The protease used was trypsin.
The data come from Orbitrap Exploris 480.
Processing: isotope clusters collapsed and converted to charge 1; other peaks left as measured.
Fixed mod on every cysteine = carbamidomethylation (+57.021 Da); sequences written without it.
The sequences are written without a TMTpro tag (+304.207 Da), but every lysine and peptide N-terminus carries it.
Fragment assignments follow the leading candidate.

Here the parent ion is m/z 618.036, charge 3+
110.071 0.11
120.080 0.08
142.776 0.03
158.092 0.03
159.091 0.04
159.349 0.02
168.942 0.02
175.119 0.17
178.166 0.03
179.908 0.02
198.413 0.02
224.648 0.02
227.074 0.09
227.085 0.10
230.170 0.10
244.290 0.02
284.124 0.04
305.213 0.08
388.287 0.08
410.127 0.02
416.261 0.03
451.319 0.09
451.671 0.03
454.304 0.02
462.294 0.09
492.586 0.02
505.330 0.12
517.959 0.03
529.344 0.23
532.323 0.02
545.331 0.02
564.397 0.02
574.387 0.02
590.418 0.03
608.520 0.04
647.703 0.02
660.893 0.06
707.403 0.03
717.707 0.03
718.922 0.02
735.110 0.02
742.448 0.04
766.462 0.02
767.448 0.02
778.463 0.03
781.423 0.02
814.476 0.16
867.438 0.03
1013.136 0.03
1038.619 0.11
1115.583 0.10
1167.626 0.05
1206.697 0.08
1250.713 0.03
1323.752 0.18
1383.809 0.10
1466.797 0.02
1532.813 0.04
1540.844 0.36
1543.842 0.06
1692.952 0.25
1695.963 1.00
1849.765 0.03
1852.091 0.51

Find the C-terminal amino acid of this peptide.
Arginine, R.

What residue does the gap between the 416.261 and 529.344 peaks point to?
Difference 113.083, in line with leucine or isoleucine (L/I) (residue mass 113.084).

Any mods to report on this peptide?
No, there is none to report.

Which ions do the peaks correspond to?
- p, 1852.091
- y5, 529.344
- b6, 1323.752
- y1, 175.119
- y8, 814.476
- b3, 1038.619
- y10, 1115.583
- intact tag, 305.213
- imm(W), 159.091
- y1-NH3, 158.092
- y4, 416.261
- b7++, 718.922

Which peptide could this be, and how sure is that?
1. KWDLGDIVAAR - 0.99

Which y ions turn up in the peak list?
y1, y4, y5, y8 and y10.